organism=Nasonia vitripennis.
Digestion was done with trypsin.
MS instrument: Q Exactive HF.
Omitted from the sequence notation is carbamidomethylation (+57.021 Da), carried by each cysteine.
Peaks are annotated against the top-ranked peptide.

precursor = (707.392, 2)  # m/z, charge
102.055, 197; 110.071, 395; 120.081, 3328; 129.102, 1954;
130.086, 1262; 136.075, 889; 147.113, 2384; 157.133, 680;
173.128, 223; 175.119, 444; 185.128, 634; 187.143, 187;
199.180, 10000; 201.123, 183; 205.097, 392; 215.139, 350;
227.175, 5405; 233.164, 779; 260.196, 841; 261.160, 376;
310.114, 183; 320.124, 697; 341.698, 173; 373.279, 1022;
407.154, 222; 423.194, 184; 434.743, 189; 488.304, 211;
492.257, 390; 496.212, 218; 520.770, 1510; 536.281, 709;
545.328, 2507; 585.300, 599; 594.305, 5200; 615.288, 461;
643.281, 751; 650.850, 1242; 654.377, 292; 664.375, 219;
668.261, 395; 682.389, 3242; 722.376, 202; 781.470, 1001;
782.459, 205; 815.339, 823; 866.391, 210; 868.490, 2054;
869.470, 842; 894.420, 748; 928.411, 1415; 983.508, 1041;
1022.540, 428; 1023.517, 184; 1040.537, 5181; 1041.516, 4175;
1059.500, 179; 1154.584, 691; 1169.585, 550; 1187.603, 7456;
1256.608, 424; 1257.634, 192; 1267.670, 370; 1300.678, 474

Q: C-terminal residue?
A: K (lysine).

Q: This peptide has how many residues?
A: Number of residues: 13.

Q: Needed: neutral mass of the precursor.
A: That works out to 1412.769 Da: (m/z − 1.00728) × 2.

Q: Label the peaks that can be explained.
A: immonium H (110.071), immonium F (120.081), y1-18 (129.102), y1-17 (130.086), y1 (147.113), a2 (199.180), internal FG (205.097), b2 (227.175), internal LF-28 (233.164), y2 (260.196), internal LF (261.160), internal HGD (310.114), internal FGD (320.124), y6^2+ (341.698), y3 (373.279), internal FGDS (407.154), y8^2+ (434.743), y4 (488.304), y9^2+ (492.257), y10^2+ (520.770), y5 (545.328), y11-18^2+ (585.300), y11^2+ (594.305), y12^2+ (650.850), y6-18 (664.375), y6 (682.389), y8 (868.490), y9 (983.508), y10-18 (1022.540), y10-17 (1023.517), y10 (1040.537), b10 (1041.516), b11 (1154.584), y11-18 (1169.585), y11 (1187.603), b12 (1267.670), y12 (1300.678)

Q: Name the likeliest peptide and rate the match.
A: LLFGDSVHGDLLK 99%